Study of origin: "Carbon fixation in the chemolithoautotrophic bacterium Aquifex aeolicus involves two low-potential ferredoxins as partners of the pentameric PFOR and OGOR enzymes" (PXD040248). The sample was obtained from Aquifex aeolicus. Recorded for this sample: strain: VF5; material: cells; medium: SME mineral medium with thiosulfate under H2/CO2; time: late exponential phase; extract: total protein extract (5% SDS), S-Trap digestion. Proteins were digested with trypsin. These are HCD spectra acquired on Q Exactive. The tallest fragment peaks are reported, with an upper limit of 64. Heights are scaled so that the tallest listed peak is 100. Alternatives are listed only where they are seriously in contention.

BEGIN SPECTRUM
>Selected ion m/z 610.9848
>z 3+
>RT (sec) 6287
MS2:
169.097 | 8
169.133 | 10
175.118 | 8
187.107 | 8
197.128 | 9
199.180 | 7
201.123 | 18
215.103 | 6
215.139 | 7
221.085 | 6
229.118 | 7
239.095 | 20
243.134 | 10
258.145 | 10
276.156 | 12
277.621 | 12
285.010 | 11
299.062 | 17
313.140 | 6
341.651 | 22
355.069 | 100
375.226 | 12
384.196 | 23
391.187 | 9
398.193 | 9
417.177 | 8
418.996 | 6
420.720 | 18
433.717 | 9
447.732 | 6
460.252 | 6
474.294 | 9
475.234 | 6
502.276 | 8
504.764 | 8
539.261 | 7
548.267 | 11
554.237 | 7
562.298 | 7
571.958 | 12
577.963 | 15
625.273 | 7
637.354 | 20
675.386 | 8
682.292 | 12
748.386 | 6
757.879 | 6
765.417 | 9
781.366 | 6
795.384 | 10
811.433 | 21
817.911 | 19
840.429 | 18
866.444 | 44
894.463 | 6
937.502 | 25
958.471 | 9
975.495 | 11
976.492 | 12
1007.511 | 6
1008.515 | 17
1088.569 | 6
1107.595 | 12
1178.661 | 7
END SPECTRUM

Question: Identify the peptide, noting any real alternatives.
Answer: VPGFDHAGIATQYVVEK, probability 0.99

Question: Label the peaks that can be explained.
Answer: 276.156 is y2, 375.226 is y3, 474.294 is y4, 637.354 is y5, 765.417 is y6, 937.502 is y8, 1107.595 is y10, 1178.661 is y11, 817.911 is y15++, 866.444 is y16++, 577.963 is y16+++, 197.128 is b2, 781.366 is b8, 391.187 is b8++, 894.463 is b9, 447.732 is b9++, 258.145 is y2-H2O, 748.386 is y6-NH3, 460.252 is y8-H2O++, 169.133 is a2, 417.177 is int PGFD, 554.237 is int PGFDH, 625.273 is int PGFDHA